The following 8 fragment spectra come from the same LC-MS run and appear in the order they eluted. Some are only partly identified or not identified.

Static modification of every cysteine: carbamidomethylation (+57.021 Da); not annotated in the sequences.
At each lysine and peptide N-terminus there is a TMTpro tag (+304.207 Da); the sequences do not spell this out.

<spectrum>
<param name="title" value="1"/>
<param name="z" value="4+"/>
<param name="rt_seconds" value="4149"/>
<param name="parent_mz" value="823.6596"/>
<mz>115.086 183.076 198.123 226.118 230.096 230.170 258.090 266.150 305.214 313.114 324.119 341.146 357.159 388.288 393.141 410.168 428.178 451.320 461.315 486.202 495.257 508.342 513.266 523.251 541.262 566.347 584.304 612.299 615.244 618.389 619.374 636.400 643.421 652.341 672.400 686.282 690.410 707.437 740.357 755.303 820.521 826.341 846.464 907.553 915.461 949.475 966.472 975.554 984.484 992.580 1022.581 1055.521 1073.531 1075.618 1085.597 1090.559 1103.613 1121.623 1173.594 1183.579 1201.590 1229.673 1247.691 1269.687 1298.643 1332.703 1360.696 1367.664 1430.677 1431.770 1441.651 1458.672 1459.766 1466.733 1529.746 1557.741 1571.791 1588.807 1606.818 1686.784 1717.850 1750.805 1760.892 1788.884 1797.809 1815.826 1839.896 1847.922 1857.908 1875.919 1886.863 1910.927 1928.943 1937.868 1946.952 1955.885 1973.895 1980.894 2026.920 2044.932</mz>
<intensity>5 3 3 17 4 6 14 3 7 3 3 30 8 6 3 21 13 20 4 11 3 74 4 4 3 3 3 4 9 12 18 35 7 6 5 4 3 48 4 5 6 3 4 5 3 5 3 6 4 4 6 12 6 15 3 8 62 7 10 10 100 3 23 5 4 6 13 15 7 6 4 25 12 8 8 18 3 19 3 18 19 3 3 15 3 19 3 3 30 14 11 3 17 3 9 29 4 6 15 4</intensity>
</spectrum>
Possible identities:
1. RIS(ph)SSSAQPCVEEASAPQDSLAQGK (0.40)
2. RISS(ph)SSAQPCVEEASAPQDSLAQGK (0.30)
3. RISSS(ph)SAQPCVEEASAPQDSLAQGK (0.25)
Too few site-determining ions to place the modification firmly.
Peaks accounted for (best match): 451.320 y1+, 508.342 y2+, 636.400 y3+, 707.437 y4+, 820.521 y5+, 907.553 y6+, 1022.581 y7+, 1247.691 y9+, 461.315 b1+, 915.461 b5+, 1073.531 b7+, 1201.590 b8+, 1298.643 b9+, 1458.672 b10+, 1557.741 b11+, 1686.784 b12+, 1815.826 b13+, 1886.863 b14+, 1973.895 b15+, 2044.932 b16+, 618.389 y3-H2O+, 619.374 y3-NH3+, 690.410 y4-NH3+, 1229.673 y9-H2O+, 643.421 b3-H3PO4+, 984.484 b6-H2O+, 975.554 b7-H3PO4+, 1055.521 b7-H2O+, 1103.613 b8-H3PO4+, 1183.579 b8-H2O+, 1360.696 b10-H3PO4+, 1441.651 b10-NH3+, 1459.766 b11-H3PO4+, 1588.807 b12-H3PO4+, 1717.850 b13-H3PO4+, 1797.809 b13-H2O+, 1788.884 b14-H3PO4+, 1875.919 b15-H3PO4+, 1955.885 b15-H2O+, 1946.952 b16-H3PO4+, 2026.920 b16-H2O+, 1173.594 a8+, 1430.677 a10+, 1529.746 a11+, 198.123 internal QP-CO, 226.118 internal QP, 230.096 internal PC-CO, 258.090 internal PC, 341.146 internal PQD, 357.159 internal PCV, 428.178 internal PQDS, 486.202 internal PCVE, 541.262 internal PQDSL, 612.299 internal PQDSLA, 615.244 internal PCVEE, 686.282 internal PCVEEA, 305.214 intact tag

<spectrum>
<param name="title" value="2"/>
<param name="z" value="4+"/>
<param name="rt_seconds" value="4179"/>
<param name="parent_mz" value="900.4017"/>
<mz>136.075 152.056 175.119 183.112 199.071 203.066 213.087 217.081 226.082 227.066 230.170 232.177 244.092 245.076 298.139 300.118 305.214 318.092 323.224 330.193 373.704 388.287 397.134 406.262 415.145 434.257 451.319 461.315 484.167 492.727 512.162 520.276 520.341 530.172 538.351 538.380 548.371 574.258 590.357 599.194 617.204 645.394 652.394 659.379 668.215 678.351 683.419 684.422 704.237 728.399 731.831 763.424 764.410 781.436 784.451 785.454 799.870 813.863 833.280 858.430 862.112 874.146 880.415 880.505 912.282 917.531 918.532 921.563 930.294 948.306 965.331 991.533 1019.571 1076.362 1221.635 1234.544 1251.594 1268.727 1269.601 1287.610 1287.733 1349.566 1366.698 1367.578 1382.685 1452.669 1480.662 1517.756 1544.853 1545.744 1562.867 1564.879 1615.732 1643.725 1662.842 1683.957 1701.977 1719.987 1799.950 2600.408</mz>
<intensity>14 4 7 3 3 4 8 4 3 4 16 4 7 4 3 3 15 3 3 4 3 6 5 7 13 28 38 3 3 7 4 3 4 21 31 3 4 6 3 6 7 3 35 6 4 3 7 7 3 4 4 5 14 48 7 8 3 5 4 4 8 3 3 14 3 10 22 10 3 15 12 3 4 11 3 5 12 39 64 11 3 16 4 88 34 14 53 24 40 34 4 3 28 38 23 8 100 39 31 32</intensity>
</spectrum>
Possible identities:
1. RES(ph)TGSYSDLYPDSDDSSEDQVENSK (0.75)
2. RESTGS(ph)YSDLYPDSDDSSEDQVENSK (0.10)
Too few site-determining ions to place the modification firmly.
Peaks accounted for (best match): 451.319 y1+, 538.351 y2+, 652.394 y3+, 781.436 y4+, 880.505 y5+, 461.315 b1+, 590.357 b2+, 1367.578 b9+, 1480.662 b10+, 1643.725 b11+, 520.341 y2-H2O+, 763.424 y4-H2O+, 764.410 y4-NH3+, 991.533 y6-NH3+, 659.379 b3-H3PO4+, 330.193 b3-H3PO4++, 492.727 b6-H2O++, 574.258 b7-H2O++, 1234.544 b8-H2O+, 1269.601 b9-H3PO4+, 1349.566 b9-H2O+, 1382.685 b10-H3PO4+, 731.831 b10-H2O++, 1545.744 b11-H3PO4+, 1452.669 a10+, 1615.732 a11+, 199.071 internal SE-H2O, 203.066 internal SD, 213.087 internal PD, 217.081 internal SE, 227.066 internal ED-H2O, 244.092 internal DQ, 245.076 internal ED, 300.118 internal PDS, 318.092 internal DSD, 415.145 internal PDSD, 530.172 internal PDSDD, 617.204 internal PDSDDS, 136.075 imm Y, 305.214 intact tag

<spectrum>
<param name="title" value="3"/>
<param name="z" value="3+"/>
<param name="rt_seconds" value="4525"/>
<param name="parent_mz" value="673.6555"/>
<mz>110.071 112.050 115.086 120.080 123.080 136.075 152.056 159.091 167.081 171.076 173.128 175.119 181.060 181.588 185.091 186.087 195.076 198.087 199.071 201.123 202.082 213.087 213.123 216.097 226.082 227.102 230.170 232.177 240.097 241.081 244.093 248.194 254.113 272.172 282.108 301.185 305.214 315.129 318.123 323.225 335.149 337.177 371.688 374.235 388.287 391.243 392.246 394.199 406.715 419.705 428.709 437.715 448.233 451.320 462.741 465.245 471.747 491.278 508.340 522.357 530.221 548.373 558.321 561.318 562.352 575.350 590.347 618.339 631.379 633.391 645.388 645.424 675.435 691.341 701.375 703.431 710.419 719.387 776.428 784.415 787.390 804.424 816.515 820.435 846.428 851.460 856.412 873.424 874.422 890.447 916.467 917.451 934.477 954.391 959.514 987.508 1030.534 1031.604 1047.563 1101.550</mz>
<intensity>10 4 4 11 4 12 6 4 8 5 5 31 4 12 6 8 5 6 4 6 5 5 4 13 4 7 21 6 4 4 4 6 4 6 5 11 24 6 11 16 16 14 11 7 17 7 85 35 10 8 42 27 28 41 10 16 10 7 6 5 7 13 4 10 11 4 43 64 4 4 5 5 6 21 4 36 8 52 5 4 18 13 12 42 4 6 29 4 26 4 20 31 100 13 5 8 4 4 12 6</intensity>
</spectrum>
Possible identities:
1. SPS(ph)DNSLNTTGIICR (0.95)
PTMs: phosphorylation on S3
Precursor mass error: -0.9 ppm
Bond coverage: 10 of 14
Peaks accounted for: 175.119 y1+, 335.149 y2+, 448.233 y3+, 561.318 y4+, 618.339 y5+, 719.387 y6+, 820.435 y7+, 934.477 y8+, 1047.563 y9+, 392.246 b1+, 318.123 y2-NH3+, 701.375 y6-H2O+, 916.467 y8-H2O+, 917.451 y8-NH3+, 1030.534 y9-NH3+, 558.321 b3-H3PO4+, 787.390 b5-H3PO4+, 874.422 b6-H3PO4+, 954.391 b6-H2O+, 987.508 b7-H3PO4+, 1101.550 b8-H3PO4+, 173.128 internal SL-CO, 198.087 internal NT-H2O, 201.123 internal SL, 202.082 internal NS, 216.097 internal NT, 305.214 intact tag

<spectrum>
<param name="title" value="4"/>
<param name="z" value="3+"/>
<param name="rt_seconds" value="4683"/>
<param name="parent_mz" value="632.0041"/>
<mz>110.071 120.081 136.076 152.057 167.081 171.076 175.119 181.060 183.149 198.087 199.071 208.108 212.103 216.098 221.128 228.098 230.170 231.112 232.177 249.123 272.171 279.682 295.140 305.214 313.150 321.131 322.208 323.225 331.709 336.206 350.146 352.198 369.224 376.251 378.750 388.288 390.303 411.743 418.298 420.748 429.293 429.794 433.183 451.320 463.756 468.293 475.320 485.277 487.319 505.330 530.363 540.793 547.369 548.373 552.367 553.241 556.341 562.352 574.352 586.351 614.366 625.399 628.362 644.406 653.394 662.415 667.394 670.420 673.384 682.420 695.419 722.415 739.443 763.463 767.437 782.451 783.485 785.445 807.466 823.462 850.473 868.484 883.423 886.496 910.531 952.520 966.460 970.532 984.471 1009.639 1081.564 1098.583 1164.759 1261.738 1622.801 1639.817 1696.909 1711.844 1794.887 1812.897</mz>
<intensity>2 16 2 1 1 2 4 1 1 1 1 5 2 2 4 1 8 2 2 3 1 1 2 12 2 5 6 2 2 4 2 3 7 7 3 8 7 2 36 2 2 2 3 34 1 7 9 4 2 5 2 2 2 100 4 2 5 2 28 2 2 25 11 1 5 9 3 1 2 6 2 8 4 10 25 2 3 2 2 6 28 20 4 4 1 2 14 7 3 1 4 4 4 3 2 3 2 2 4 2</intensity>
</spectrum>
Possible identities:
1. ISS(ph)PNTFTNPK (0.99)
PTMs: phosphorylation on S3
Precursor mass error: +0.6 ppm
Bond coverage: 8 of 10
Peaks accounted for: 451.320 y1+, 548.373 y2+, 662.415 y3+, 331.709 y3++, 763.463 y4+, 910.531 y5+, 418.298 b1+, 505.330 b2+, 883.423 b5+, 984.471 b6+, 530.363 y2-H2O+, 644.406 y3-H2O+, 487.319 b2-H2O+, 574.352 b3-H3PO4+, 785.445 b5-H3PO4+, 886.496 b6-H3PO4+, 966.460 b6-H2O+, 390.303 a1+, 198.087 internal NT-H2O, 212.103 internal PN, 216.098 internal NT, 221.128 internal TF-CO, 231.112 internal TF-H2O, 249.123 internal TF, 295.140 internal PNT-H2O, 313.150 internal PNT, 120.081 imm F, 305.214 intact tag

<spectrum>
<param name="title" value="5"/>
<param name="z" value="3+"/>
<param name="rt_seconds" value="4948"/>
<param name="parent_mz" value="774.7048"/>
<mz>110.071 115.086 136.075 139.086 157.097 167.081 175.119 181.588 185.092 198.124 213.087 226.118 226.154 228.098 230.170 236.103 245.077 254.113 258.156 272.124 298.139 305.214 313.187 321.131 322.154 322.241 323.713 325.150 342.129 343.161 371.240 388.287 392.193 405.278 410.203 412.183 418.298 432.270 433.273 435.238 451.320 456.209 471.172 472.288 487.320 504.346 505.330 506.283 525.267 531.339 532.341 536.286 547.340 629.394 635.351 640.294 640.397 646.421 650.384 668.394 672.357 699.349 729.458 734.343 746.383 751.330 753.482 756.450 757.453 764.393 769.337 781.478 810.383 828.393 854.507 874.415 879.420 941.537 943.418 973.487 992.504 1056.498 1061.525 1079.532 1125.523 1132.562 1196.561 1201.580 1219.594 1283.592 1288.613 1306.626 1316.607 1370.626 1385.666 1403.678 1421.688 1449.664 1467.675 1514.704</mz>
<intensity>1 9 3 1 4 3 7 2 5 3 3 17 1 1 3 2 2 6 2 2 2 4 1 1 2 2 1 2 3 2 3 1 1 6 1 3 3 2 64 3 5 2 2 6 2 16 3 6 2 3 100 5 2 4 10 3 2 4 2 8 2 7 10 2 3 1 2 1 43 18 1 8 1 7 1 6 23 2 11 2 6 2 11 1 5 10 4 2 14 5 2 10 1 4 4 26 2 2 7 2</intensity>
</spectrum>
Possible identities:
1. QVPQPSSAS(ph)LDEYTLM(ox)R (0.90)
2. QVPQPSS(ph)ASLDEYTLM(ox)R (0.10)
Too few site-determining ions to place the modification firmly.
PTMs: phosphorylation on S9 and oxidation on M16
Precursor mass error: -0.4 ppm
Bond coverage: 14 of 16
Peaks accounted for (best match): 175.119 y1+, 322.154 y2+, 435.238 y3+, 536.286 y4+, 699.349 y5+, 828.393 y6+, 943.418 y7+, 1056.498 y8+, 433.273 b1+, 532.341 b2+, 629.394 b3+, 757.453 b4+, 854.507 b5+, 941.537 b6+, 258.156 y2-CH4SO+, 371.240 y3-CH4SO+, 472.288 y4-CH4SO+, 635.351 y5-CH4SO+, 764.393 y6-CH4SO+, 810.383 y6-H2O+, 879.420 y7-CH4SO+, 992.504 y8-CH4SO+, 1125.523 y9-H3PO4+, 1196.561 y10-H3PO4+, 1283.592 y11-H3PO4+, 1370.626 y12-H3PO4+, 1467.675 y13-H3PO4+, 734.343 y13-H3PO4++, 405.278 a1+, 504.346 a2+, 729.458 a4+, 157.097 internal PS-CO, 167.081 internal PS-H2O, 185.092 internal PS, 198.124 internal PQ-CO, 226.118 internal PQ, 245.077 internal DE, 254.113 internal PSS-H2O, 272.124 internal PSS, 343.161 internal PSSA, 410.203 internal PQPS, 136.075 imm Y, 305.214 intact tag

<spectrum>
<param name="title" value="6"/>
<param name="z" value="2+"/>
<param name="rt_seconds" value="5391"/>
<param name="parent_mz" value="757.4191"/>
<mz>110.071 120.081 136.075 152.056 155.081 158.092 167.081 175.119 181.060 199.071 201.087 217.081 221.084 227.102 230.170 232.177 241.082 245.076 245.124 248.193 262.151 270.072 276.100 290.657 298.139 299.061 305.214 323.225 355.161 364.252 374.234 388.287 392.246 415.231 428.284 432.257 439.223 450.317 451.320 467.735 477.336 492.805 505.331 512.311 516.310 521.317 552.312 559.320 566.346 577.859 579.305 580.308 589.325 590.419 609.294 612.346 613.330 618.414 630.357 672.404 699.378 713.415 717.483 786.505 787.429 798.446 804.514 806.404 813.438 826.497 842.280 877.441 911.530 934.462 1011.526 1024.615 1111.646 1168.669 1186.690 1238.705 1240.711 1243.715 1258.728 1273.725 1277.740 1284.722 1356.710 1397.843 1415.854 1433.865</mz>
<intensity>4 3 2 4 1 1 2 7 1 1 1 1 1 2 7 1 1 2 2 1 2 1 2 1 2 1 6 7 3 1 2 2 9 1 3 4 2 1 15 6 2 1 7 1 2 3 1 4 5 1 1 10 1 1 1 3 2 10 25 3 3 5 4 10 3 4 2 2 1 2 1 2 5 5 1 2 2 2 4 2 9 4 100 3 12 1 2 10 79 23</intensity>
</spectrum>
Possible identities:
1. SILVS(ph)PTGLSR (0.99)
PTMs: phosphorylation on S5
Precursor mass error: -0.1 ppm
Bond coverage: 8 of 10
Peaks accounted for: 175.119 y1+, 262.151 y2+, 432.257 y4+, 630.357 y6+, 392.246 b1+, 505.331 b2+, 618.414 b3+, 717.483 b4+, 158.092 y1-NH3+, 245.124 y2-NH3+, 415.231 y4-NH3+, 612.346 y6-H2O+, 613.330 y6-NH3+, 699.378 y7-H3PO4+, 798.446 y8-H3PO4+, 911.530 y9-H3PO4+, 1024.615 y10-H3PO4+, 786.505 b5-H3PO4+, 364.252 a1+, 477.336 a2+, 590.419 a3+, 305.214 intact tag
Looks chimeric with: M(ox)GAPEAGM(ox)AEYLFDK (3+, m/z 757.38): 451.320 y1+, 566.346 y2+, 580.308 b3+, 713.415 y3+, 806.404 b5+, 826.497 y4+, 877.441 b6+, 934.462 b7+

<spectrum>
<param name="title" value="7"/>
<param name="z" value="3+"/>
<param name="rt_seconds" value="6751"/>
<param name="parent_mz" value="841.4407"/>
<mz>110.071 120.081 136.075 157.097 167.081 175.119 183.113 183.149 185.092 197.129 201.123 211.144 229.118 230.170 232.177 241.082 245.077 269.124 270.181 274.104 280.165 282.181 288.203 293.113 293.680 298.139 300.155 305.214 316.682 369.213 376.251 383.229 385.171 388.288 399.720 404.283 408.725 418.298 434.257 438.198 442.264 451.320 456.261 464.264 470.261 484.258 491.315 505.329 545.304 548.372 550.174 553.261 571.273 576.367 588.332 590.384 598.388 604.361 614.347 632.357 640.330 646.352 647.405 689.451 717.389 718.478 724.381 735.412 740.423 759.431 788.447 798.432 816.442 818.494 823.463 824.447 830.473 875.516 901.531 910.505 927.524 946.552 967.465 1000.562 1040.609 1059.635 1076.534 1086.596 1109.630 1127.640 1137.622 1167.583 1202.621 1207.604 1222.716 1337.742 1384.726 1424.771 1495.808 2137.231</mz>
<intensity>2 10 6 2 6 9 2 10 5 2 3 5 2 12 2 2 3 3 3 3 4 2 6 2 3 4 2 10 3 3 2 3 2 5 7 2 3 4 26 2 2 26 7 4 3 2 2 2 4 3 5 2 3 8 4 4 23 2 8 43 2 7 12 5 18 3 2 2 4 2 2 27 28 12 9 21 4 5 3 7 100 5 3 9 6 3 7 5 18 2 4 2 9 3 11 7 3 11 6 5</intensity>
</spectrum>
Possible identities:
1. EPTPSIASDIS(ph)LPIATQELR (0.99)
PTMs: phosphorylation on S11
Precursor mass error: +0.1 ppm
Bond coverage: 14 of 19
Peaks accounted for: 175.119 y1+, 288.203 y2+, 545.304 y4+, 646.352 y5+, 717.389 y6+, 830.473 y7+, 927.524 y8+, 464.264 y8++, 1040.609 y9+, 1207.604 y10+, 434.257 b1+, 632.357 b3+, 816.442 b5+, 1000.562 b7+, 1202.621 b9+, 910.505 y8-NH3+, 1109.630 y10-H3PO4+, 1222.716 y11-H3PO4+, 1337.742 y12-H3PO4+, 1424.771 y13-H3PO4+, 1495.808 y14-H3PO4+, 614.347 b3-H2O+, 798.432 b5-H2O+, 1384.726 b11-H3PO4+, 604.361 a3+, 788.447 a5+, 157.097 internal PS-CO, 167.081 internal PS-H2O, 183.113 internal SI-H2O, 183.149 internal LP-CO, 185.092 internal PS, 201.123 internal SI, 211.144 internal LP, 229.118 internal DI, 274.104 internal ASD, 282.181 internal PIA, 369.213 internal PSIA, 383.229 internal PIAT, 571.273 internal PSIASD, 640.330 internal PIATQE, 305.214 intact tag

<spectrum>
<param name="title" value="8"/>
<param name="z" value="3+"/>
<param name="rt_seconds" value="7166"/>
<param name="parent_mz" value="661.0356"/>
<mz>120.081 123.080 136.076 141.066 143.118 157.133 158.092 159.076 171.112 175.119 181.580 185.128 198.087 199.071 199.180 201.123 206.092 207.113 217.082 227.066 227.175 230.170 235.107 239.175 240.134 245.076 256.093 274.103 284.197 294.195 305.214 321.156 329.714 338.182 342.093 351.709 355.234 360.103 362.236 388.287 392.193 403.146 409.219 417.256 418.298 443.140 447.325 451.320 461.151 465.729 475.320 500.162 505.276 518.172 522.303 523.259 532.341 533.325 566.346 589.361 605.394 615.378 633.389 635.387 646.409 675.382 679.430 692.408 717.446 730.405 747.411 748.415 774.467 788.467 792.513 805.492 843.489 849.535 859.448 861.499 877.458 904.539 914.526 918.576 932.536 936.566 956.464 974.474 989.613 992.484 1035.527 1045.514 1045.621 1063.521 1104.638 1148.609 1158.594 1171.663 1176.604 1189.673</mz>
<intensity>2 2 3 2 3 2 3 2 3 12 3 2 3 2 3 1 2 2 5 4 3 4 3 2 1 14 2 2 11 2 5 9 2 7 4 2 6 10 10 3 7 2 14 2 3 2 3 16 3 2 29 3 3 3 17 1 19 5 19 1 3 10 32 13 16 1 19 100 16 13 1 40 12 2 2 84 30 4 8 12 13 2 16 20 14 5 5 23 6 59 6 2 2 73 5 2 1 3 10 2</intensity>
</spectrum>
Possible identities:
1. GLGTDEDAIIGILAYR (0.99)
PTMs: only the fixed ones
Precursor mass error: -0.1 ppm
Bond coverage: 15 of 15
Peaks accounted for: 175.119 y1+, 338.182 y2+, 409.219 y3+, 522.303 y4+, 635.387 y5+, 692.408 y6+, 805.492 y7+, 918.576 y8+, 989.613 y9+, 1104.638 y10+, 362.236 b1+, 475.320 b2+, 532.341 b3+, 633.389 b4+, 748.415 b5+, 877.458 b6+, 992.484 b7+, 1063.521 b8+, 1176.604 b9+, 158.092 y1-NH3+, 321.156 y2-NH3+, 392.193 y3-NH3+, 505.276 y4-NH3+, 675.382 y6-NH3+, 788.467 y7-NH3+, 615.378 b4-H2O+, 730.405 b5-H2O+, 859.448 b6-H2O+, 974.474 b7-H2O+, 1045.514 b8-H2O+, 1158.594 b9-H2O+, 447.325 a2+, 605.394 a4+, 1035.527 a8+, 1148.609 a9+, 141.066 internal GT-H2O, 143.118 internal LG-CO, 157.133 internal AI-CO, 159.076 internal GT, 171.112 internal LG, 185.128 internal AI, 199.071 internal TD-H2O, 199.180 internal II-CO, 207.113 internal AY-CO, 217.082 internal TD, 227.066 internal DE-H2O, 227.175 internal II, 235.107 internal AY, 245.076 internal DE, 256.093 internal GTD-H2O, 274.103 internal GTD, 284.197 internal IIG, 342.093 internal DED-H2O, 355.234 internal AIIG, 360.103 internal DED, 403.146 internal GTDE, 461.151 internal TDED, 136.076 imm Y, 305.214 intact tag

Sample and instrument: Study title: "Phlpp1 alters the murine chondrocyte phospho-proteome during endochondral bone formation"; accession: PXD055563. Sample origin: Mus musculus. Sample details: material: chondrocytes; extract: phosphopeptide enriched (Fe-NTA); fraction: 04. Cleavage enzyme: trypsin. Note that the instrument was Orbitrap Fusion Lumos.